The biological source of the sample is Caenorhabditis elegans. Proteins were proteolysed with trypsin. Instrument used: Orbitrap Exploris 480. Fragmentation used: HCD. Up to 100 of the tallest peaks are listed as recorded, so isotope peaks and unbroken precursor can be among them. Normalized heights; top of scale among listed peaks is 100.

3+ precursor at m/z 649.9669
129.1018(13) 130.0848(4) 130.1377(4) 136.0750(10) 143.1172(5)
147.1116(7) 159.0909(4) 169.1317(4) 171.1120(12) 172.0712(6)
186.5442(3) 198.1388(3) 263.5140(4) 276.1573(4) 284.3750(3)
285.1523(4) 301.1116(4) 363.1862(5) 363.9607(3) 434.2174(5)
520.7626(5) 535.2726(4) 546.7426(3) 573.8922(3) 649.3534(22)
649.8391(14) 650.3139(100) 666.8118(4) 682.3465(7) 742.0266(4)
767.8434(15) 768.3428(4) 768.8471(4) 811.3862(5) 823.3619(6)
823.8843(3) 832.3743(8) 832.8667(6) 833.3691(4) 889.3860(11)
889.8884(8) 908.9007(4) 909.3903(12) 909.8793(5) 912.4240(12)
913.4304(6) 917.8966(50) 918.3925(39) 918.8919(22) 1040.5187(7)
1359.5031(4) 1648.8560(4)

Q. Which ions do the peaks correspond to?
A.
917.8966: y16++
918.3925: y16++ M+1
918.8919: y16++ M+2
767.8434: y13++
129.1018: y1-H2O
909.3903: y16-NH3++
912.4240: y8
171.1120: b2
889.3860: y15++
136.0750: immonium Y
889.8884: y15++ M+1
832.3743: y14++
147.1116: y1
682.3465: y6
1040.5187: y9
172.0712: int. GN
823.3619: y14-H2O++
913.4304: y8 M+1
363.1862: y3
434.2174: y4
143.1172: a2
520.7626: y9++
811.3862: y7
768.3428: y13++ M+1
908.9007: y16-H2O++
285.1523: b3
666.8118: y11++
535.2726: y5
768.8471: y13++ M+2
130.0848: y1-NH3
301.1116: int. GNE
276.1573: y2

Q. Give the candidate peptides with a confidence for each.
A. IGNESDYEKTEFTASEK
Reliability: firm, 99%

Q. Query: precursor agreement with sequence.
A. The theoretical value, m/z 649.9655, yields a relative error of +2.2 ppm.

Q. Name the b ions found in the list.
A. b2 and b3.

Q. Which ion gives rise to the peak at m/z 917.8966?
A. It is y16++ at m/z 917.8966: the last 16 residues (GNESDYEKTEFTASEK), charge 2+.

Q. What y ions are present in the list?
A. y1, y2, y3, y4, y5, y6, y7, y8, y9, y11, y13, y14, y15 and y16.